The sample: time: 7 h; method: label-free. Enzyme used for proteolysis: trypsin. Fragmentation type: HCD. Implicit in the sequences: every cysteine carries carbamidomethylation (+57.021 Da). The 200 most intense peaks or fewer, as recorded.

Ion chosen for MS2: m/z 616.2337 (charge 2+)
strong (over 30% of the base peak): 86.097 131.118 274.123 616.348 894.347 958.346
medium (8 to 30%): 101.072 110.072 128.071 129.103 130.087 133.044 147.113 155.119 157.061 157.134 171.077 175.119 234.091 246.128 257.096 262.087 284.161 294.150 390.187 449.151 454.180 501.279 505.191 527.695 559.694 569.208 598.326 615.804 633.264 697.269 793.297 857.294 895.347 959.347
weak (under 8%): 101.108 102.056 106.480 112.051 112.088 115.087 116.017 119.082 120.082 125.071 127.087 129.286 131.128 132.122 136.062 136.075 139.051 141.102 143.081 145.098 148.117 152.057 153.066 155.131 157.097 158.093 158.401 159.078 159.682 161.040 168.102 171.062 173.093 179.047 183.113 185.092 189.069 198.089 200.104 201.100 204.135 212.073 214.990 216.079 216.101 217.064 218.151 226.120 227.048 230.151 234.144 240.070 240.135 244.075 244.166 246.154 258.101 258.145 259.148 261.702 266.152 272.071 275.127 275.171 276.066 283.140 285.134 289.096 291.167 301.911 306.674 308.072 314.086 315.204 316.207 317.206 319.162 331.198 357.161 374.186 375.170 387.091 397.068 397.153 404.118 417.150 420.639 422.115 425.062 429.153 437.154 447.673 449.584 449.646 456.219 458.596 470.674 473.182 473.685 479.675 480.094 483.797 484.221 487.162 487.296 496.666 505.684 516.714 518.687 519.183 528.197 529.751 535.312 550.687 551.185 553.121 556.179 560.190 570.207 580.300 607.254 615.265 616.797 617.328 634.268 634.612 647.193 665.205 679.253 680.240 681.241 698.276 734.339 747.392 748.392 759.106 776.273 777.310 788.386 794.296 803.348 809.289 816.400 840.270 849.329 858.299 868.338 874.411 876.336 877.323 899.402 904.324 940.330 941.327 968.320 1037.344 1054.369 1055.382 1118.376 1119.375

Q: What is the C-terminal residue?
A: K (lysine).

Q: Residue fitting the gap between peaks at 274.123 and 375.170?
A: Measured gap 101.047 versus residue mass 101.048: a match to threonine (T).

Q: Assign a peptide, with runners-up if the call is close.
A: LCTCQDCM[+15.9949]K (confidence 99%)

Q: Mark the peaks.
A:
86.097,L/I immonium
101.072,Q immonium
101.108,K immonium
129.103,y1-H2O
130.087,y1-NH3
133.044,C(cam) immonium
147.113,y1
148.117,y1 isotope
230.151,y2-CH4SO
246.128,a2
274.123,b2
275.127,b2 isotope
294.150,y2
357.161,b3-H2O
375.170,b3
397.153,y6-CH4SO^2
420.639,y6-NH3^2
422.115,CTC internal
429.153,y6^2
437.154,y3-NH3
454.180,y3
470.674,y7-H2O^2
479.675,y7^2
527.695,y8-CH4SO^2
528.197,y8-CH4SO^2 isotope
550.687,y8-H2O^2
551.185,y8-H2O^2 isotope
559.694,y8^2
569.208,y4
570.207,y4 isotope
633.264,y5-CH4SO
634.268,y5-CH4SO isotope
679.253,y5-H2O
680.240,y5-NH3
681.241,y5-NH3 isotope
697.269,y5
698.276,y5 isotope
793.297,y6-CH4SO
794.296,y6-CH4SO isotope
840.270,y6-NH3
857.294,y6
858.299,y6 isotope
894.347,y7-CH4SO
895.347,y7-CH4SO isotope
940.330,y7-H2O
941.327,y7-H2O isotope
958.346,y7
959.347,y7 isotope
1118.376,y8
1119.375,y8 isotope

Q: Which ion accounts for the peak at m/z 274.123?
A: Ion b2 is the peak at m/z 274.123: the first 2 residues (LC), charge 1+.

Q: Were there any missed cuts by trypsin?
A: It has none.